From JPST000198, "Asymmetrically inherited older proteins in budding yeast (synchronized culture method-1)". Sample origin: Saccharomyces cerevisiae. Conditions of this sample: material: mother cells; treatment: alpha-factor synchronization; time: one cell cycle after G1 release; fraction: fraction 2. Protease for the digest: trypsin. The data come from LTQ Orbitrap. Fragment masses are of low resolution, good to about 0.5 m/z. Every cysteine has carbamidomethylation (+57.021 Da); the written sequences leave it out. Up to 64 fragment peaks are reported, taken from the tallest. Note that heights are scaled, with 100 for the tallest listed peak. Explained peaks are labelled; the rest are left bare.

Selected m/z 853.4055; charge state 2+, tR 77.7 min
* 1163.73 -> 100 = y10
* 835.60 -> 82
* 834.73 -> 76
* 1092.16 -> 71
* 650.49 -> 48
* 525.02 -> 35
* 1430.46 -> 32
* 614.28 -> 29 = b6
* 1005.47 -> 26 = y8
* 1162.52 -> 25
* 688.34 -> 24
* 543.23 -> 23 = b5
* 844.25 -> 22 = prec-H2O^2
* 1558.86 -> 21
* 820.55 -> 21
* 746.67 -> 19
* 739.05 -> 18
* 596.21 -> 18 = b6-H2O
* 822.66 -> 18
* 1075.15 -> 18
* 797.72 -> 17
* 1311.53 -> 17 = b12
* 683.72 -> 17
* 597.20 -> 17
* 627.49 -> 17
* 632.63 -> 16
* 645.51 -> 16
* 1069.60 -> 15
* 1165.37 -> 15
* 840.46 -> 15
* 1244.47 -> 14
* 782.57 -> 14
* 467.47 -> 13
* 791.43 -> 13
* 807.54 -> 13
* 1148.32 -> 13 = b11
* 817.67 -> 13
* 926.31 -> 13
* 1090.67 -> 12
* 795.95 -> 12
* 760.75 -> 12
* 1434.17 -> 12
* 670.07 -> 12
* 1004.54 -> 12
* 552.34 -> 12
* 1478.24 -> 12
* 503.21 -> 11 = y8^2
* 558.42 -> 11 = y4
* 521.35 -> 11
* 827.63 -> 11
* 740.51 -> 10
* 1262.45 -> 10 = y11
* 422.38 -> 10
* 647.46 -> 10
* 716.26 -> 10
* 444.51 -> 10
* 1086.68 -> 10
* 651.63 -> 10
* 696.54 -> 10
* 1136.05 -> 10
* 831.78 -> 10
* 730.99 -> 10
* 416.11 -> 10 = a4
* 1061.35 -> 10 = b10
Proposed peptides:
#1 NIDTVASNMDSYLEK[Label:13C(6)] | near certain, 99%
Modifications: a heavy SILAC label on K15
Calculated monoisotopic mass: 1704.7972 Da
Intensity explained: 24%
Backbone bonds with an ion: 7 of 14
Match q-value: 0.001
Source protein: Midasin (MDN1, Q12019)
Location: 3600-3614
Measured neutral mass: 1704.796 Da